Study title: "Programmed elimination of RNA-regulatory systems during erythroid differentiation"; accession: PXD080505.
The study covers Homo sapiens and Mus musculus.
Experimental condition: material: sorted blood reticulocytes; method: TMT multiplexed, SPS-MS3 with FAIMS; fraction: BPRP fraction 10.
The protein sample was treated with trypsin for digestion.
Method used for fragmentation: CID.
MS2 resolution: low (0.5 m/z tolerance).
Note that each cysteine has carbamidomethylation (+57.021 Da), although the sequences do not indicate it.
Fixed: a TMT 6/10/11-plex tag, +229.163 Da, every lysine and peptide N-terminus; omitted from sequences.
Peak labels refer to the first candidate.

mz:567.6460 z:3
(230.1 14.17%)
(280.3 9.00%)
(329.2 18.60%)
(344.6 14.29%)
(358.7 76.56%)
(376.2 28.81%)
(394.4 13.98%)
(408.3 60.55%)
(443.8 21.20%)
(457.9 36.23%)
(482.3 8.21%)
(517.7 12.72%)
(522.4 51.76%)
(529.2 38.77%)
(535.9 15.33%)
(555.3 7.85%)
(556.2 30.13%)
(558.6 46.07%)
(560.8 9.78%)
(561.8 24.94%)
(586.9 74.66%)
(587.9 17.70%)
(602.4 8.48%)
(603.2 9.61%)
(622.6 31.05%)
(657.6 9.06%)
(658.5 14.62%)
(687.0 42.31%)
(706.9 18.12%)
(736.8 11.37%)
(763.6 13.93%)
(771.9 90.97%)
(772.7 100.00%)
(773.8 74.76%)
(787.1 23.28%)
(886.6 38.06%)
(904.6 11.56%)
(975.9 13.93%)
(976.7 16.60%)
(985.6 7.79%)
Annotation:
m/z 329.2: y3 +N[Ammonia-loss]GR
m/z 529.2: y5 +AE
m/z 658.5: y6 +E
m/z 394.4: y7++ +E
m/z 886.6: y8 +V
m/z 443.8: y8++
m/z 985.6: y9 +V
m/z 358.7: b2++ +KE
m/z 408.3: b3++ +V
m/z 522.4: b5++ +VE
m/z 586.9: b6++ +E
m/z 622.6: b7++ +A
m/z 687.0: b8++ +E
m/z 457.9: b4++ or y4
m/z 561.8: precursor-H2O+++
Sequences that fit: {"KEVVEEAEN[Ammonia-loss]GR": "moderate, 70%"}
Observed mass: 1699.916 Da